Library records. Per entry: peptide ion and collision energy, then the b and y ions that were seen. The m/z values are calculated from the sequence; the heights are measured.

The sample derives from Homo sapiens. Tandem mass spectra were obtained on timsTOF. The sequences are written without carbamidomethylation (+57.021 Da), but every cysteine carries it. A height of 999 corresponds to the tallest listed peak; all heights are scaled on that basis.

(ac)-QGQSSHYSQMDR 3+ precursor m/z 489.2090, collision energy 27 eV
415.675 971 b_7^2
421.186 611 y_3
459.191 666 b_8^2
468.703 964 y_7^2
512.219 389 y_8^2
530.221 708 b_5
619.765 368 y_10^2
636.277 229 y_5
667.279 381 b_6
799.340 694 y_6
830.343 430 b_7
917.375 999 b_8
936.399 465 y_7

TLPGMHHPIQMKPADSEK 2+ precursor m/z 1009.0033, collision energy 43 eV
500.254 851 b_5
637.313 715 b_6
646.304 740 y_6
774.372 604 b_7
774.399 679 y_7
905.440 999 y_8
1243.607 974 b_11
1243.635 740 y_11

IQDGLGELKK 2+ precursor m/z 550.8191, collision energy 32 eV
242.150 465 b_2
275.208 811 y_2
357.177 320 b_3
388.292 672 y_3
414.198 836 b_4
527.282 591 b_5
574.356 999 y_5
584.304 251 b_6
687.440 207 y_6
713.346 427 b_7
744.461 641 y_7
826.430 641 b_8
859.488 936 y_8
954.525 339 b_9
987.547 346 y_9

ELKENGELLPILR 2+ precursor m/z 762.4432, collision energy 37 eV
288.203 337 y_2
371.229 329 b_3
401.287 153 y_3
498.340 999 y_4
500.271 337 b_4
611.424 427 y_5
614.314 294 b_5
671.336 125 b_6
724.508 294 y_6
800.378 282 b_7
853.551 219 y_7
910.572 439 y_8
913.463 298 b_8
1024.615 388 y_9
1026.547 219 b_9
1123.599 278 b_10
1153.658 262 y_10
1281.753 290 y_11
1394.837 196 y_12